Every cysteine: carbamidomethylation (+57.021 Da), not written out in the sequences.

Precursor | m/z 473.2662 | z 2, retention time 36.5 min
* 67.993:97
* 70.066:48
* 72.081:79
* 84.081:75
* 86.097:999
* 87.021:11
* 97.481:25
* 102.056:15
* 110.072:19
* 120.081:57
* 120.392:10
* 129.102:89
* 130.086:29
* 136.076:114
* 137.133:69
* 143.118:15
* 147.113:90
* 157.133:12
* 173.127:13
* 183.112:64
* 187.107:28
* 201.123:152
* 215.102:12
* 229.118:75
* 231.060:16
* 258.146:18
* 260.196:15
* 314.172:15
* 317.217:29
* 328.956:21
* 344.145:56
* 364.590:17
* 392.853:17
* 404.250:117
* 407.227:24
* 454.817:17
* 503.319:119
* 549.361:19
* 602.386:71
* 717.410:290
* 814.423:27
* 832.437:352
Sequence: IDDVVSGIK
Est. probability: 99%
Other contenders: none
Modified residues: none
Theoretical neutral mass: 944.5179 Da
Share of listed intensity explained: 80%
Backbone bonds with an ion: 8 of 8
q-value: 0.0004
Neutral mass: 944.518 Da
Order not shown by the fragments: none
Annotation: 147.113 y1; 260.196 y2; 317.217 y3; 404.250 y4; 503.319 y5; 602.386 y6; 717.410 y7; 832.437 y8; 229.118 b2; 344.145 b3; 129.102 y1-H2O; 130.086 y1-NH3; 814.423 y8-H2O; 201.123 a2; 187.107 internal VS; 215.102 internal DV; 231.060 internal DD; 258.146 internal SGI; 314.172 internal DVV; 72.081 V immonium; 84.081 K-NH3 immonium; 86.097 L/I immonium

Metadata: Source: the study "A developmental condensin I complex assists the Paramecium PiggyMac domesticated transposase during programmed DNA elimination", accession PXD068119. Source species: Paramecium tetraurelia. Protein digestion was performed with trypsin. Mass spectrometer used: timsTOF Pro 2.